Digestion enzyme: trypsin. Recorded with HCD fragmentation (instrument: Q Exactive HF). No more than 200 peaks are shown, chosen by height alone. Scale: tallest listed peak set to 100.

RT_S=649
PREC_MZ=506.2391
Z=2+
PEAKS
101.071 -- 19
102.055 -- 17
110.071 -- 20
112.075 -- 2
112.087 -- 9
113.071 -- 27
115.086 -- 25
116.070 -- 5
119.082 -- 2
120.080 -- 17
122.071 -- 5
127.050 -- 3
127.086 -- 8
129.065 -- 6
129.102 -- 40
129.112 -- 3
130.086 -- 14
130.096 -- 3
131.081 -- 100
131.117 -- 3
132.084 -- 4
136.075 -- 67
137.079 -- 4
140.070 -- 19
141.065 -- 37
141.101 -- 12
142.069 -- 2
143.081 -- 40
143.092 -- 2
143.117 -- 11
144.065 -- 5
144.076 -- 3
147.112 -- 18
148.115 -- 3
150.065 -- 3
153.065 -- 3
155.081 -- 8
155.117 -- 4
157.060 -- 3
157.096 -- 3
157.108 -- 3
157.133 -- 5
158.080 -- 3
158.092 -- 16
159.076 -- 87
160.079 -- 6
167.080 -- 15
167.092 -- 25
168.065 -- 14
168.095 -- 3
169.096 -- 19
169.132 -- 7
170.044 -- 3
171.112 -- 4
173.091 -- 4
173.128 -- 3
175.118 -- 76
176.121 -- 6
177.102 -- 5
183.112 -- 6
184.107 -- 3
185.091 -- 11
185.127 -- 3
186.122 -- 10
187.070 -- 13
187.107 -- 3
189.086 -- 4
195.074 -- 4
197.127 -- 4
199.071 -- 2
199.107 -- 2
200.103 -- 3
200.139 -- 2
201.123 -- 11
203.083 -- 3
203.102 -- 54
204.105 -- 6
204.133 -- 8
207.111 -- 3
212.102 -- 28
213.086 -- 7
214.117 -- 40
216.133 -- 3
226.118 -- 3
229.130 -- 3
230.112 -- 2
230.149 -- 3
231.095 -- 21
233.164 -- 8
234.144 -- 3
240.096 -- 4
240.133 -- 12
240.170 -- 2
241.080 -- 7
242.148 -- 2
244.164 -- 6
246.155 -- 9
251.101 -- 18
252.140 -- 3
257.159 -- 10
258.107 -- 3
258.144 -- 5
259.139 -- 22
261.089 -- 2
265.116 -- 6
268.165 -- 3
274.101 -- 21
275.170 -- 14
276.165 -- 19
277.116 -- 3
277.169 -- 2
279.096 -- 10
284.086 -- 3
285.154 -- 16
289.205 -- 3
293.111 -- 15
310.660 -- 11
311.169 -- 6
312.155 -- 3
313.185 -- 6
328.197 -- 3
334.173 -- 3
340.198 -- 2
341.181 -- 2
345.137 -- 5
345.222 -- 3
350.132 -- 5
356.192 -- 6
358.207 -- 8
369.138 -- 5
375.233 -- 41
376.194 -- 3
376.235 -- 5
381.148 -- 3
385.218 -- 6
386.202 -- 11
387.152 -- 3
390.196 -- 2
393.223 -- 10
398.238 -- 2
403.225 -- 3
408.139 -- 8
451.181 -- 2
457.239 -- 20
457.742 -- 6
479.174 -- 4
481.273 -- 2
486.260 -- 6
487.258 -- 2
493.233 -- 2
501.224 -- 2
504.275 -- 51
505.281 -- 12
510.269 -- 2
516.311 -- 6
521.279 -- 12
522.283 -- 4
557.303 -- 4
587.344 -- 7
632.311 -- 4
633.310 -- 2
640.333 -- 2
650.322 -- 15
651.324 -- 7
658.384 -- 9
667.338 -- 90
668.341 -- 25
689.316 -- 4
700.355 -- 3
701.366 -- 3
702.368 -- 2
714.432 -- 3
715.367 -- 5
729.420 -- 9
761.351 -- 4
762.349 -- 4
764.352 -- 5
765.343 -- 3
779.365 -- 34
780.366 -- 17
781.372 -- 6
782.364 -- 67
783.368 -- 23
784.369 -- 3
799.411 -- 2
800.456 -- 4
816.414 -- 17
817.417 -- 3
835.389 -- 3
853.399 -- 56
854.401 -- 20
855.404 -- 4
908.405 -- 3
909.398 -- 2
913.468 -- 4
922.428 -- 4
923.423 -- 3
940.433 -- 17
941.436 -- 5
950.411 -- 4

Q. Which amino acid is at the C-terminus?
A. Arginine, symbol R.

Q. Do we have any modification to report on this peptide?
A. No, there is none to report.

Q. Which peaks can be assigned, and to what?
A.
102.055  imm(E)
112.087  imm(R-NH3)
129.112  imm(R)
131.081  a2
132.084  a2 isotope
136.075  imm(Y)
137.079  imm(Y) isotope
141.065  b2-H2O
142.069  b2-H2O isotope
157.108  y1-H2O
158.092  y1-NH3
159.076  b2
160.079  b2 isotope
173.128  internal-VT-CO
175.118  y1
176.121  y1 isotope
183.112  internal-VT-H2O
187.070  internal-AD
201.123  internal-VT
212.102  b3-H2O
230.112  b3
251.101  internal-DY-CO
259.139  y2-NH3
265.116  internal-YE-CO
274.101  internal-SAD
276.165  y2
277.169  y2 isotope
279.096  internal-DY
293.111  internal-YE
334.173  y5++
345.137  b4
350.132  internal-ADY
358.207  y3-NH3
375.233  y3
376.235  y3 isotope
408.139  internal-DYE
479.174  internal-ADYE
486.260  y4-H2O
504.275  y4
505.281  y4 isotope
667.338  y5
668.341  y5 isotope
764.352  y6-H2O
765.343  y6-NH3
782.364  y6
783.368  y6 isotope
784.369  y6 2nd isotope
835.389  y7-H2O
853.399  y7
854.401  y7 isotope
855.404  y7 2nd isotope
922.428  y8-H2O
923.423  y8-H2O isotope
940.433  y8
941.436  y8 isotope

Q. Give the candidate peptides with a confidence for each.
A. ASADYEVTR
How sure: confident

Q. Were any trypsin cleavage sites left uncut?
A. Count: 0.